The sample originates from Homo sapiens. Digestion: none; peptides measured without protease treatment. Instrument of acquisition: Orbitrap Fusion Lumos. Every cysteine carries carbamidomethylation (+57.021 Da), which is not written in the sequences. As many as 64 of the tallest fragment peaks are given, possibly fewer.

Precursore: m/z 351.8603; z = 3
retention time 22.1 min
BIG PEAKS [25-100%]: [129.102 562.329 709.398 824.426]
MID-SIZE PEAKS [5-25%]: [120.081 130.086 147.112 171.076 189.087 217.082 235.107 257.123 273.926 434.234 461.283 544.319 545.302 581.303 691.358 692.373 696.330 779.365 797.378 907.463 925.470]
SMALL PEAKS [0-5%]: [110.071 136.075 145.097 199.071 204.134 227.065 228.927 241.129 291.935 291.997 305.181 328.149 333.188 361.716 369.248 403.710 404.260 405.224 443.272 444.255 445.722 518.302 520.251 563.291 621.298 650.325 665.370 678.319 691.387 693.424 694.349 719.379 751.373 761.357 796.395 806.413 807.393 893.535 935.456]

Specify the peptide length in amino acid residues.
The peptide has 9 residues.

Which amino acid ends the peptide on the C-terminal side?
Lysine, symbol K.

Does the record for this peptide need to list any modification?
No, nothing to report.

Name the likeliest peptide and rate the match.
KTDFTRTGK [0.99]

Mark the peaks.
120.08 imm. F
129.10 y(1)-H2O
130.09 y(1)-NH3
147.11 y(1)
189.09 TD-CO internal
199.07 TD-H2O internal
204.13 y(2)
217.08 TD internal
305.18 y(3)
328.15 b(3)-NH3
403.71 y(7)-H2O^2+
405.22 FTR internal
443.27 y(4)-H2O
444.26 y(4)-NH3
445.72 b(8)-NH3^2+
461.28 y(4)
520.25 DFTR internal
544.32 y(5)-H2O
545.30 y(5)-NH3
562.33 y(5)
691.39 y(6)-H2O
692.37 y(6)-NH3
709.40 y(6)
806.41 y(7)-H2O
807.39 y(7)-NH3
824.43 y(7)
907.46 b(8)
925.47 y(8)

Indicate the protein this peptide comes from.
Phosphatidylinositol-3-phosphatase SAC1 (SACM1L, Q9NTJ5), residues 456 to 464.

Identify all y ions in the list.
y1, y2, y3, y4, y5, y6, y7 and y8.

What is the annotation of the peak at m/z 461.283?
The m/z 461.283 peak is y(4), meaning the last 4 residues (RTGK), charge 1+.